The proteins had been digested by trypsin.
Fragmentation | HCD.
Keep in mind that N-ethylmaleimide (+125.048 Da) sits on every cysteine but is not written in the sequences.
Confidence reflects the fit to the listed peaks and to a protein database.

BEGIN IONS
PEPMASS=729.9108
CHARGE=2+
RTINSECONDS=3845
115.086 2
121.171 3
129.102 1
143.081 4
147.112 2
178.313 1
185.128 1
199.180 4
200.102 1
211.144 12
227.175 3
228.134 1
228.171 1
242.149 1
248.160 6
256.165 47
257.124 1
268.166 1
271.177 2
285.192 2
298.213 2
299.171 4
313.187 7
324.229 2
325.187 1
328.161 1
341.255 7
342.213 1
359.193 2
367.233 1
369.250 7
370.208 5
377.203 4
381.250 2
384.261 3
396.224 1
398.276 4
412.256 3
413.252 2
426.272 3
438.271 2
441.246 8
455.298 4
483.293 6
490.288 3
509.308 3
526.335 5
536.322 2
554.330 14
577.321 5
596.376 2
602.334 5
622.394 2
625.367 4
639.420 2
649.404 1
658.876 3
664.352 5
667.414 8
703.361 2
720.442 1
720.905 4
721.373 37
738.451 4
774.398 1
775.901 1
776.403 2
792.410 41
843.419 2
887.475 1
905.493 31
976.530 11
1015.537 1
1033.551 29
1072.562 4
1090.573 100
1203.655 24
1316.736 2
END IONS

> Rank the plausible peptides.
AALLGGALAGSSLETK
P(correct): 99%

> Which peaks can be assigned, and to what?
y1 = 147.11, y2 = 248.16, y3 = 377.20, y4 = 490.29, y5 = 577.32, y6 = 664.35, y7 = 721.37, y8 = 792.41, y9 = 905.49, y10 = 976.53, y11 = 1033.55, y12 = 1090.57, y13 = 1203.66, y13²⁺ = 602.33, y14 = 1316.74, y14²⁺ = 658.88, b2 = 143.08, b3 = 256.17, b4 = 369.25, b5 = 426.27, b6 = 483.29, b7 = 554.33, b8 = 667.41, b9 = 738.45, y1-H2O = 129.10, y3-H2O = 359.19, y7-H2O = 703.36, y8-H2O = 774.40, y9-H2O = 887.48, y11-H2O = 1015.54, y12-H2O = 1072.56, b7-H2O = 536.32, b8-H2O = 649.40, b9-H2O = 720.44, a2 = 115.09, a3 = 228.17, a4 = 341.26, a5 = 398.28, a6 = 455.30, a7 = 526.34, a8 = 639.42, precursor-H2O²⁺ = 720.91, int. AL = 185.13, int. LL-CO = 199.18, int. LL = 227.18, int. LGG = 228.13, int. GAL = 242.15, int. ALL = 298.21, int. LGGA = 299.17, int. GALA = 313.19

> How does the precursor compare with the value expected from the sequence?
Computed m/z 729.9118, giving -1.3 ppm error.